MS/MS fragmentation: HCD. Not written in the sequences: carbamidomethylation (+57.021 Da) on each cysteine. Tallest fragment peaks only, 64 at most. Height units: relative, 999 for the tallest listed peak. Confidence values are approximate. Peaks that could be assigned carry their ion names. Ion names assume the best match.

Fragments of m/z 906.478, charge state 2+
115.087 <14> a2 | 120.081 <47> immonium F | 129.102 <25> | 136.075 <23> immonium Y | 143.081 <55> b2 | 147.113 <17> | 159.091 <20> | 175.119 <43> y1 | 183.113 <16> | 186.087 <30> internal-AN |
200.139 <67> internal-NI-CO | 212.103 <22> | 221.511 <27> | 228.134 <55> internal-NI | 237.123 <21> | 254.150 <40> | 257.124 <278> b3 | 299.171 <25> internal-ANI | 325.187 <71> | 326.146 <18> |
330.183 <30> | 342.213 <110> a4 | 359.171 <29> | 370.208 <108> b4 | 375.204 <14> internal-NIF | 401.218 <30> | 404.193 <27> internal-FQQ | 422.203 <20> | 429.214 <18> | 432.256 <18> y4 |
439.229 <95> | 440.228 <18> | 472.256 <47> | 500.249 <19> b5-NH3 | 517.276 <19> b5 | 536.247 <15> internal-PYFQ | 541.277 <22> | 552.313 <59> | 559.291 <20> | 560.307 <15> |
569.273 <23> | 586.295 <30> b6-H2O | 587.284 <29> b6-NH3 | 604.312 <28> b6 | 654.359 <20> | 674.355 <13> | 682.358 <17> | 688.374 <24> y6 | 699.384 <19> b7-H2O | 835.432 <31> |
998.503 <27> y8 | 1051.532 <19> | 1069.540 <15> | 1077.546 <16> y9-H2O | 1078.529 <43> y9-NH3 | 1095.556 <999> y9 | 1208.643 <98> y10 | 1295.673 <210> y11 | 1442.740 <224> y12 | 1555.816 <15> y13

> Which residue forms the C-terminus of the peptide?
R = arginine.

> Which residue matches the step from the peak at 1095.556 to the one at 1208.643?
The residue mass of leucine or isoleucine (L/I) is 113.084, which matches the gap of 113.087.

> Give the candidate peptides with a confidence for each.
  AANIFSIPYFQQTGVR (very high, 99%)

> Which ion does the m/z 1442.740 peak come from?
Ion: y12. m/z: 1442.740. Corresponds to the last 12 residues (FSIPYFQQTGVR), charge 1+.

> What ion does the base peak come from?
m/z 1095.556 is labelled y9, which refers to the last 9 residues (PYFQQTGVR), charge 1+.

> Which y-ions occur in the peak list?
y1, y4, y6, y8, y9, y10, y11, y12 and y13.